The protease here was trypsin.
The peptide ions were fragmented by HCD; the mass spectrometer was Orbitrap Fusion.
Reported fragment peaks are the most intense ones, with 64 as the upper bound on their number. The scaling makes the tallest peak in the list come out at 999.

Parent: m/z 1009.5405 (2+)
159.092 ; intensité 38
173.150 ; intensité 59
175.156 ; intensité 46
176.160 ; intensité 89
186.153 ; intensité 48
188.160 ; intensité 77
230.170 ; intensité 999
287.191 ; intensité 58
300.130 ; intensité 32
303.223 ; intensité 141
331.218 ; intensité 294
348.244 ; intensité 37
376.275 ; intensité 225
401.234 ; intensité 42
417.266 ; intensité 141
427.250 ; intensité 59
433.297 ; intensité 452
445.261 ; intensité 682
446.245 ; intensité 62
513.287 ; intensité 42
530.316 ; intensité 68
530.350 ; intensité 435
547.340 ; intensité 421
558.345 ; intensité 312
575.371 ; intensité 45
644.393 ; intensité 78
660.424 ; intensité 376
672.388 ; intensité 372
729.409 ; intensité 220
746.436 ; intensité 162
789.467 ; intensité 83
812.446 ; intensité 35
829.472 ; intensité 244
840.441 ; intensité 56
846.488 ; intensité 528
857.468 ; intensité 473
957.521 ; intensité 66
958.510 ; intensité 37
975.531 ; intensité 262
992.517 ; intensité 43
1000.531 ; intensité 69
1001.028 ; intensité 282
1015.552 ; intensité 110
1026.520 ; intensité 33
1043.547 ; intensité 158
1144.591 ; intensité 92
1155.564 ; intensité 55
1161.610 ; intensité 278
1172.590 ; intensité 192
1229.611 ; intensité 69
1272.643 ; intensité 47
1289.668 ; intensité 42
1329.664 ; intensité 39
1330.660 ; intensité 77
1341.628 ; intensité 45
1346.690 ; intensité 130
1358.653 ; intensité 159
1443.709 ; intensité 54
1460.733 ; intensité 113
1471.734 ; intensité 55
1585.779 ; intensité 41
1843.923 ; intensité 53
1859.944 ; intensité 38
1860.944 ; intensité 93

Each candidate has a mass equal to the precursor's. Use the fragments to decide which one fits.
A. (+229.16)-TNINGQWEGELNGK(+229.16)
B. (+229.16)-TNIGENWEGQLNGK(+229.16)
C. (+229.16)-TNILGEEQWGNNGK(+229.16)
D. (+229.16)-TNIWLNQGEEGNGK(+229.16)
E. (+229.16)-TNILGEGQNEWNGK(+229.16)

A
Ion types: b and y; matched: 23 for A, 11 for B, 9 for C, 9 for D and 9 for E.

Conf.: 99%
Peak assignments:
immonium W: 159.092
cleaved tag: 230.170
int. NGQ: 300.130
a1+: 303.223
b1+: 331.218
y1+: 376.275
a2+: 417.266
b2-H2O+: 427.250
y2+: 433.297
b2+: 445.261
y3-NH3+: 530.316
a3+: 530.350
y3+: 547.340
b3+: 558.345
a4+: 644.393
y4+: 660.424
b4+: 672.388
b5+: 729.409
y5+: 789.467
a6+: 829.472
b6-NH3+: 840.441
y6+: 846.488
b6+: 857.468
y7-H2O+: 957.521
y7-NH3+: 958.510
y7+: 975.531
precursor-H2O++: 1000.531
precursor-NH3++: 1001.028
a7+: 1015.552
b7-NH3+: 1026.520
b7+: 1043.547
y8-NH3+: 1144.591
b8-NH3+: 1155.564
y8+: 1161.610
b8+: 1172.590
b9+: 1229.611
y9-NH3+: 1272.643
y9+: 1289.668
y10-NH3+: 1329.664
a10+: 1330.660
b10-NH3+: 1341.628
y10+: 1346.690
b10+: 1358.653
y11-NH3+: 1443.709
y11+: 1460.733
b11+: 1471.734
b12+: 1585.779